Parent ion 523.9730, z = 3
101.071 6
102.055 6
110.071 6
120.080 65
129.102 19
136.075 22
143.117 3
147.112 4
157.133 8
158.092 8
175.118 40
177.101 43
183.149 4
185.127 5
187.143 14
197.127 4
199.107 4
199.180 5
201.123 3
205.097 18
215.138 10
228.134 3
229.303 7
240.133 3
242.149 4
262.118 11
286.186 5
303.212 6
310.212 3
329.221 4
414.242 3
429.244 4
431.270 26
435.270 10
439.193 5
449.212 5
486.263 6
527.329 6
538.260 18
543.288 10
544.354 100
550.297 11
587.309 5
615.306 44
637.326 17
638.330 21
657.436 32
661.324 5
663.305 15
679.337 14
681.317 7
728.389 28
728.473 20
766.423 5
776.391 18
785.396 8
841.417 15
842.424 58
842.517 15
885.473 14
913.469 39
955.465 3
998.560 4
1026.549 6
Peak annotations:
  175.12 y1
  303.21 y2
  431.27 y3
  544.35 y4
  657.44 y5
  329.22 y5^2+
  728.47 y6
  842.52 y7
  215.14 b2
  486.26 b4
  615.31 b5
  728.39 b6
  842.42 b7
  913.47 b8
  1026.55 b9
  158.09 y1-NH3
  286.19 y2-NH3
  414.24 y3-NH3
  527.33 y4-NH3
  197.13 b2-H2O
  187.14 a2
  587.31 a5
  885.47 a8
  998.56 a9
  157.13 int(AI-CO)
  185.13 int(AI)
  228.13 int(IN)
  242.15 int(LQ)
  101.07 imm. Q
  102.06 imm. E
Putative IDs:
- TLRDEINAILQKR	very high, 99%
Formula: C67H120N22O21; Theoretical neutral mass: 1568.8998 Da; Precursor mass error: -1.7 ppm; Intensity explained: 56%; Bonds covered: 10 of 12; From protein: Methionine synthase (MTR, Q99707); Species: Homo sapiens; Residues whose order the peaks leave open: T1-L2, R3-D4

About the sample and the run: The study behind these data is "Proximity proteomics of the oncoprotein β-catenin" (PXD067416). This sample is of Homo sapiens origin. Sample details: strain: HEK293T; material: cells, streptavidin pull-down of biotinylated proteins; treatment: biotin; dose: 500 µM biotin; time: 3 h biotin labelling; medium: DMEM with 10% fetal bovine serum. Digested with trypsin. Note that the data were acquired on LTQ Orbitrap Velos with HCD fragmentation.